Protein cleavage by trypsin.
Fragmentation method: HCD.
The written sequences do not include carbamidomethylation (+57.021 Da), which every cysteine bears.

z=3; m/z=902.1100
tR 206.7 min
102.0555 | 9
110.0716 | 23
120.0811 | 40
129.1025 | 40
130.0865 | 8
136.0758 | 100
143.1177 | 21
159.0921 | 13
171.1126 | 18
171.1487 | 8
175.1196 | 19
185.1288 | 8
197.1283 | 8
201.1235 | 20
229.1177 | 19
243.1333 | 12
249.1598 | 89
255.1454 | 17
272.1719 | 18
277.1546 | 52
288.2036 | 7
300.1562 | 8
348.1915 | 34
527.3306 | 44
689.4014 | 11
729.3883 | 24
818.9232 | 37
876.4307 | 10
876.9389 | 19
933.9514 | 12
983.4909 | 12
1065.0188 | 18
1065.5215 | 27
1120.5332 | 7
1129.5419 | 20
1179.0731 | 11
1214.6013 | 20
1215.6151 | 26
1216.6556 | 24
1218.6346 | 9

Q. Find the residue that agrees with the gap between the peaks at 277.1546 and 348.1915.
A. Gap of 71.0369 observed, consistent with residue mass 71.0371 for alanine (A).

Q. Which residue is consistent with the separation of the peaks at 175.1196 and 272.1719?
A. Difference 97.0523, in line with proline (P) (residue mass 97.0528).

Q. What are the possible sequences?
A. YIAVEYVDDTQFLRFDSDAAIPR (confidence 99%)

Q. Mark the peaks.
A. 102.0555 imm(E) | 120.0811 imm(F) | 136.0758 imm(Y) | 143.1177 int(AV-CO) | 171.1126 int(AV) | 175.1196 y1 | 185.1288 int(IA) | 201.1235 int(VE-CO) | 229.1177 int(VE) | 249.1598 a2 | 255.1454 y2-NH3 | 272.1719 y2 | 277.1546 b2 | 300.1562 int(AVE) | 348.1915 b3 | 527.3306 y5 | 729.3883 y7 | 818.9232 y14²⁺ | 876.4307 y15²⁺ | 876.9389 y15²⁺ iso1 | 933.9514 y16²⁺ | 983.4909 y17²⁺ | 1065.0188 y18²⁺ | 1065.5215 y18²⁺ iso1 | 1120.5332 y19-H2O²⁺ | 1129.5419 y19²⁺ | 1179.0731 y20²⁺ | 1214.6013 y21²⁺

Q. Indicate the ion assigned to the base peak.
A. At m/z 136.0758: imm(Y), corresponding to the immonium ion of tyrosine.

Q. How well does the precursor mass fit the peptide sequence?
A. Calc. m/z 902.1133, error -3.6 ppm.

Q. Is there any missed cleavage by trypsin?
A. 1, after R14.

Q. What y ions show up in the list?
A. y1, y2, y5, y7, y14, y15, y16, y17, y18, y19, y20 and y21.